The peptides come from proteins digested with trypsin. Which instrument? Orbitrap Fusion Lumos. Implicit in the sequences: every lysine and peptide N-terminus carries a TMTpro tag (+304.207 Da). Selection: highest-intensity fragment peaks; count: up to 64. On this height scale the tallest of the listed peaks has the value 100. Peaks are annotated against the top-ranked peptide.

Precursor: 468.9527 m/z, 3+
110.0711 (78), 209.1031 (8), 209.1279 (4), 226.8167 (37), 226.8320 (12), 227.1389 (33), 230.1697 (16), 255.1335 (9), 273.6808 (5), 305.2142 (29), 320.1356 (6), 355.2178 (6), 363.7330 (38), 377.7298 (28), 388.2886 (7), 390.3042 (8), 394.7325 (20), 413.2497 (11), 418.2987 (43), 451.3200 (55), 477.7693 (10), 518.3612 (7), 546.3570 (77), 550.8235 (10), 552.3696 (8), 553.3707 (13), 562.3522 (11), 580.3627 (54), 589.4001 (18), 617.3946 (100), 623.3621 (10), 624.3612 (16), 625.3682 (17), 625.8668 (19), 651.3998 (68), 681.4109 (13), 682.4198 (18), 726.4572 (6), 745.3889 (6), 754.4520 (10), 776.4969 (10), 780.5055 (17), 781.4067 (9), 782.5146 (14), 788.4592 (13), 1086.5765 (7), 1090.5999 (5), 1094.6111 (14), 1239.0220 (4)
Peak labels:
H immonium: 110.0711
int(AH): 209.1031
tag ion: 305.2142
b4++: 377.7298
a1: 390.3042
y4++: 394.7325
b5++: 413.2497
b1: 418.2987
y1: 451.3200
b6++: 477.7693
a2: 518.3612
b2: 546.3570
y2-H2O: 562.3522
y2: 580.3627
a3: 589.4001
b3: 617.3946
y3: 651.3998
a4: 726.4572
b4: 754.4520
y4: 788.4592
Candidate sequences:
  LQAHAEK	0.99
Molecular formula: C50[13C]14H107N13[15N]4O17
Mass error: -1.4 ppm
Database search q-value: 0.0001
Measured neutral mass: 1403.836 Da
Order not fixed by the main ion series: none